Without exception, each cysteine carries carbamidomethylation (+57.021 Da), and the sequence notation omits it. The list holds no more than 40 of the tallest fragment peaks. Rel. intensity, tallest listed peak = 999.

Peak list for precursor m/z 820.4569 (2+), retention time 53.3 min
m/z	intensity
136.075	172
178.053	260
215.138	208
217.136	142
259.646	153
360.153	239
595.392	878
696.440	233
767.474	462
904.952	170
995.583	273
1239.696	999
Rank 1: LTGEPFDLATPPLLR (prob. 90%)
Molecular formula: C76H122N18O22 | Error: +0.7 ppm | Matched intensity: 79% | Bonds covered: 6 of 14 | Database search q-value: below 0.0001 | Protein match: Non-ribosomal peptide synthetase (RAM_32020, A0A9R0P1Z2) | Location: 146-160 | Species: Amycolatopsis mediterranei | Neutral mass: 1638.899 Da | Order not shown by the fragments: L1-T2, G3-E4, P5-F6, D7-L8, P11-R15
Ions assigned: b2 (215.14); internal PFD (360.15); y5 (595.39); y6 (696.44); y7 (767.47); y9 (995.58); y11 (1239.70)

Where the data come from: Sample source (organism): Amycolatopsis mediterranei S699. The protease used was trypsin. Mass spectrometer: Q Exactive.